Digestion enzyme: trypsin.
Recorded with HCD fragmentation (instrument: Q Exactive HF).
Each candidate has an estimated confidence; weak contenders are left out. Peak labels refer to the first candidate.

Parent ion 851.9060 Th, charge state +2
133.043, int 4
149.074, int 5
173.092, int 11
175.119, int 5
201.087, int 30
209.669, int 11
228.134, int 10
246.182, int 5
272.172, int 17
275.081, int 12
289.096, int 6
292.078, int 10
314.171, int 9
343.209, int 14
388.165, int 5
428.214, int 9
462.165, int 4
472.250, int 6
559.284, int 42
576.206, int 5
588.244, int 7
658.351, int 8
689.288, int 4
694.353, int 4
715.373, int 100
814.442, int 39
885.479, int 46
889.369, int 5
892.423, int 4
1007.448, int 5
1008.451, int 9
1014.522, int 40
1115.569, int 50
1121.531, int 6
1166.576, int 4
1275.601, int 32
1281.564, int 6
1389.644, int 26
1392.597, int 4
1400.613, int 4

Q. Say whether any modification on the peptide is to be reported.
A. Yes - carbamidomethylation on C5.

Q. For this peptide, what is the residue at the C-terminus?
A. R = arginine.

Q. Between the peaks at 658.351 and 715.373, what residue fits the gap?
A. Here the gap is 57.022, a match for glycine (G) with its residue mass of 57.021.

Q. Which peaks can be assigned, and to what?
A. 133.043 = immonium C(cam), 173.092 = a2+, 175.119 = y1+, 201.087 = b2+, 228.134 = internal-IN, 272.172 = y2+, 275.081 = internal-NC[Carbamidomethyl], 314.171 = b3+, 343.209 = y3+, 388.165 = internal-INC[Carbamidomethyl], 428.214 = b4+, 462.165 = internal-C[Carbamidomethyl]TEA, 472.250 = y4+, 559.284 = y5+, 588.244 = b5+, 658.351 = y6+, 689.288 = b6+, 715.373 = y7+, 814.442 = y8+, 885.479 = y9+, 889.369 = b8+, 1014.522 = y10+, 1115.569 = y11+, 1275.601 = y12+, 1389.644 = y13+

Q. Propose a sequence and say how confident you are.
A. AEINC[Carbamidomethyl]TEAVGVSEAPR
Match confidence: 0.99
Lower-ranked matches: n/a

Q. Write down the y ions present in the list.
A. y1, y2, y3, y4, y5, y6, y7, y8, y9, y10, y11, y12 and y13.

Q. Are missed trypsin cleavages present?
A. No site was missed.